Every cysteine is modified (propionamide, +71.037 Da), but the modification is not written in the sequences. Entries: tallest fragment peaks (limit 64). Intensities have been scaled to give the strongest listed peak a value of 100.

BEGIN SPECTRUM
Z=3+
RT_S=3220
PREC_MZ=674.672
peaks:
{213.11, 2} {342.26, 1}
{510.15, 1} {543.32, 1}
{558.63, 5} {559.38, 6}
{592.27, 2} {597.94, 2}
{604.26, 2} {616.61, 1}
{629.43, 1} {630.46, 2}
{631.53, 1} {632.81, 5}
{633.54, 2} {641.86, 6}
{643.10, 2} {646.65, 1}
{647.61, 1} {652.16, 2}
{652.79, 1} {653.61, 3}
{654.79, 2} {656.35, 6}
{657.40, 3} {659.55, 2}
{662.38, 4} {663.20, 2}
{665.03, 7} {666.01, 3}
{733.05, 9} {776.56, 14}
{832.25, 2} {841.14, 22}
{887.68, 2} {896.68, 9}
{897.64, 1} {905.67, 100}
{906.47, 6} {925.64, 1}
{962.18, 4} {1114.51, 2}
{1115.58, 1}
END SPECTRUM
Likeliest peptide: VIEESLSPYLSDEERQK
P(correct): 0.90
Could also be: none
PTMs: none | Chemical formula: C87H140N22O33 | Share of listed intensity explained: 68% | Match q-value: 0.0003 | From protein: Biotin carboxylase (accC, Q187P8) | Residues: 238-254 | Precursor neutral mass: 2020.994 Da
Assignments: 213.11 -> b2 | 604.26 -> y15^3+ | 632.81 -> y10^2+ | 641.86 -> y16^3+ | 733.05 -> y12^2+ | 776.56 -> y13^2+ | 841.14 -> y14^2+ | 896.68 -> y15-H2O^2+ | 905.67 -> y15^2+ | 962.18 -> y16^2+

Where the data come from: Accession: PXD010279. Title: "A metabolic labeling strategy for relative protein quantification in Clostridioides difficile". Sample organism: Clostridioides difficile 630. Experimental condition: strain: 630Δerm; material: cells; extract: cytosolic protein fraction; medium: brain heart infusion (BHI) complex medium; time: late exponential phase; internal standard: 15N-labelled cells grown on 15N-CDCM. Protease: trypsin. Fragmentation was carried out by CID, with LTQ Orbitrap Velos as the instrument. Fragments were measured at unit resolution, so match them within 0.5 m/z.